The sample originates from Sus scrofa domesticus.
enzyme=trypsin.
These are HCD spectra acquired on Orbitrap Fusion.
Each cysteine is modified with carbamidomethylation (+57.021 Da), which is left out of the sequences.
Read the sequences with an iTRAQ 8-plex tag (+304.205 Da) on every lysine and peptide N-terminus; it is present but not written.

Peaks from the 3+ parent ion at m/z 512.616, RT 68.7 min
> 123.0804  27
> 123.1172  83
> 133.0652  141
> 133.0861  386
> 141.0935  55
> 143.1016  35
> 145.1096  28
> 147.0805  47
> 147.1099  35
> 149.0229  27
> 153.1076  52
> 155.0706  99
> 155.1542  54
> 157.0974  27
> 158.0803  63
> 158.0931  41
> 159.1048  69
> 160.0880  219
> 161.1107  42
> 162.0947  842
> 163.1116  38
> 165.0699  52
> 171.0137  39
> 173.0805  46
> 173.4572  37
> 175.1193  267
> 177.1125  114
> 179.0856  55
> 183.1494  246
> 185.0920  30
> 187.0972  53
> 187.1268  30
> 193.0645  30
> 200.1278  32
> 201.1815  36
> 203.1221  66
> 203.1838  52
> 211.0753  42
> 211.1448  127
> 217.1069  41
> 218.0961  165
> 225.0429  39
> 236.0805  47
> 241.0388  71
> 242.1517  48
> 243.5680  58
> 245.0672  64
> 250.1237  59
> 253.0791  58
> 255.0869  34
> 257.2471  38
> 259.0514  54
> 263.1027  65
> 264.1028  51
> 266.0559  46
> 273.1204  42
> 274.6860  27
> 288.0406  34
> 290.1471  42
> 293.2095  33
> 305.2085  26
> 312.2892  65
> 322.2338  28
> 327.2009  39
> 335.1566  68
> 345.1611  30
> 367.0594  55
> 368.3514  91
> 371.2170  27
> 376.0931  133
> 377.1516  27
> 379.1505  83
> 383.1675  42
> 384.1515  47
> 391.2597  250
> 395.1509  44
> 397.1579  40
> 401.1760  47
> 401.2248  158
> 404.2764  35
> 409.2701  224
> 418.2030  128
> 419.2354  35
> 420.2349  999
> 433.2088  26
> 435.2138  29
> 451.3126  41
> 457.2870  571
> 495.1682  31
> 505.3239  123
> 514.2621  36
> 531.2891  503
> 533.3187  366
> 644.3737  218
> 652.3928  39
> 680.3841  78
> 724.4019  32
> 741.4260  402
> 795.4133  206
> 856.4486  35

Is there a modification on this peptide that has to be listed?
No, there is none to report.

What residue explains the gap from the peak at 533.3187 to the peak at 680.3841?
The observed gap, 147.0654, agrees with the residue mass of phenylalanine (F), 147.0684.

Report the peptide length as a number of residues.
10 amino acid residues.

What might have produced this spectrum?
  DLFDPIIQDR - firm, 99%

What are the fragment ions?
420.2349: b1
531.2891: y4
741.4260: y6
533.3187: b2
175.1193: y1
644.3737: y5
795.4133: b4
418.2030: y3
505.3239: a2
680.3841: b3
401.1760: y3-NH3
290.1471: y2
273.1204: y2-NH3
158.0931: y1-NH3
652.3928: a3
514.2621: y4-NH3
856.4486: y7
724.4019: y6-NH3
371.2170: y6²⁺

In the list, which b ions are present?
b1, b2, b3 and b4.

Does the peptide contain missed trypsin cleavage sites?
Missed sites: 0.